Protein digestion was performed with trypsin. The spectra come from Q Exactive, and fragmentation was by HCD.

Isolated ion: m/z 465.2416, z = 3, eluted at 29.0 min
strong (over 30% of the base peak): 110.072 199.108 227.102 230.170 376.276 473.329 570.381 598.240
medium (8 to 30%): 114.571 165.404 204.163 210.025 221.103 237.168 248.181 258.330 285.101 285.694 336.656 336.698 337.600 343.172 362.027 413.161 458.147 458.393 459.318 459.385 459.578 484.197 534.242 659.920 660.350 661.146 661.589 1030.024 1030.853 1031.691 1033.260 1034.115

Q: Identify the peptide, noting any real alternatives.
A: HM(+15.99)QANPEPPK(+229.16)
P(correct): 0.95

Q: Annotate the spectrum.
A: [(110.072, "imm(H)"), (199.108, "internal-PE-CO"), (221.103, "b2-CH4SO"), (227.102, "internal-PE"), (230.170, "intact tag"), (237.168, "y2++"), (285.101, "b2"), (285.694, "y3++"), (376.276, "y1"), (413.161, "b3"), (473.329, "y2"), (484.197, "b4"), (534.242, "b5-CH4SO"), (570.381, "y3"), (598.240, "b5")]

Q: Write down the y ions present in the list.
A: y1, y2 and y3.

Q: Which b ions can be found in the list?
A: b2, b3, b4 and b5.

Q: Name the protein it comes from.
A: Ras suppressor protein 1 (Rsu1, Q01730), residues 249 to 258.